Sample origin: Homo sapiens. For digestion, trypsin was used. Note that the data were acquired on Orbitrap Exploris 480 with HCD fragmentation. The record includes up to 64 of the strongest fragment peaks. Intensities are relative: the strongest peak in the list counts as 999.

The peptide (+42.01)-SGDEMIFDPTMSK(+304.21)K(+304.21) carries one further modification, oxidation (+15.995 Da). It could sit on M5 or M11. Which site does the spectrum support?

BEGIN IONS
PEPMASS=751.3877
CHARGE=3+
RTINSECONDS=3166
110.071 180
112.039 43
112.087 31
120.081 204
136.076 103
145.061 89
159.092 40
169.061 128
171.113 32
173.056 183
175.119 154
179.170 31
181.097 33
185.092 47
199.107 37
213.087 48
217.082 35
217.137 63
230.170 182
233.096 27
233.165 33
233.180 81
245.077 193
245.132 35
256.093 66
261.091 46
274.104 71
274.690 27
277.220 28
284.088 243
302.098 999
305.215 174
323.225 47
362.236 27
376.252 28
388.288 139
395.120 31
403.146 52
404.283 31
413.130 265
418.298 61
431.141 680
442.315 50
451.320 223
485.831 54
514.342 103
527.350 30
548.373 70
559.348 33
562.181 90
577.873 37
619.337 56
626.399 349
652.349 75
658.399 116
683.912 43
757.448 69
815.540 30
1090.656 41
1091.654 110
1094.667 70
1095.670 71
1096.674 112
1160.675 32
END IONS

On the basis of y4^2+ at 559.348, b5 at 562.181 and y6^2+ at 658.399, the site that fits is M11, not M5. The answer is M11, corresponding to (+42.01)-SGDEMIFDPTM(+15.99)SK(+304.21)K(+304.21).

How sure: 99%
Fragment ions: 302.10 (b3), 431.14 (b4), 626.40 (y6-CH4SO^2+), 413.13 (b4-H2O), 284.09 (b3-H2O), 451.32 (y1), 120.08 (Imm-F), 245.08 (int(DE)), 173.06 (int(GD)), 305.22 (tag ion), 169.06 (b2-H2O), 658.40 (y6^2+), 562.18 (b5), 145.06 (int(GD-CO)), 274.10 (a3), 217.14 (int(MI-CO)), 485.83 (y3^2+), 403.15 (a4), 442.32 (y2^2+), 213.09 (int(DP)), 185.09 (int(DP-CO)), 261.09 (int(EM)), 199.11 (int(PT)), 245.13 (int(MI)), 217.08 (int(DE-CO)), 181.10 (int(PT-H2O)), 559.35 (y4^2+), 171.11 (int(PT-CO)), 527.35 (y4-CH4SO^2+), 233.10 (int(EM-CO))